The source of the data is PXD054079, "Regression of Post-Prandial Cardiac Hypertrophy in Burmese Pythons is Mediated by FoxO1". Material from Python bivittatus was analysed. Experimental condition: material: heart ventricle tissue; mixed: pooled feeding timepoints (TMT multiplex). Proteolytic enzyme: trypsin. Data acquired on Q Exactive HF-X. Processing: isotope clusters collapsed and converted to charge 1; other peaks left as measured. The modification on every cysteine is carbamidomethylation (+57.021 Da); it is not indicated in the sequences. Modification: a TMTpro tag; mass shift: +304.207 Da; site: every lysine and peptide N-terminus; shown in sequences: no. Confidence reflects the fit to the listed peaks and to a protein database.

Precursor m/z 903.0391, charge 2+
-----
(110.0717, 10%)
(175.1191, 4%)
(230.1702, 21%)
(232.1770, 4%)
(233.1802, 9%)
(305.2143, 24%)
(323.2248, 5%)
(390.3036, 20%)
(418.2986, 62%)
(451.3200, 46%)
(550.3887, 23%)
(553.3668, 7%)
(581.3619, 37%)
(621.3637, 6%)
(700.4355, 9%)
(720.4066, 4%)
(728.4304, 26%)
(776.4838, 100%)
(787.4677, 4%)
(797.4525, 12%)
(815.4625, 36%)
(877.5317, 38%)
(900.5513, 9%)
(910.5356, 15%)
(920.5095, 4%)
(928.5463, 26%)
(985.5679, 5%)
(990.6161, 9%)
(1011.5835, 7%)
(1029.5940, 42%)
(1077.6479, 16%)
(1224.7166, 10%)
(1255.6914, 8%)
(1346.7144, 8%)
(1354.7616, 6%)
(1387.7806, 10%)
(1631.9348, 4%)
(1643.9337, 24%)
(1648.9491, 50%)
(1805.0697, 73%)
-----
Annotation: y1 = 451.3200, y2 = 550.3887, y4 = 776.4838, y5 = 877.5317, y6 = 990.6161, y7 = 1077.6479, y8 = 1224.7166, y9 = 1387.7806, b1 = 418.2986, b2 = 581.3619, b3 = 728.4304, b4 = 815.4625, b5 = 928.5463, b6 = 1029.5940, b8 = 1255.6914, b9 = 1354.7616, b4-H2O = 797.4525, b5-H2O = 910.5356, b6-H2O = 1011.5835, a1 = 390.3036, a2 = 553.3668, a3 = 700.4355, a4 = 787.4677, a5 = 900.5513, parent = 1805.0697, whole tag = 305.2143
Sequence: LYFSITPEVK (99%)
Monoisotopic mass: 1804.0632 Da
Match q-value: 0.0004
Taxon: Python bivittatus
Neutral mass: 1804.064 Da
Residues the ladder does not order: P7-E8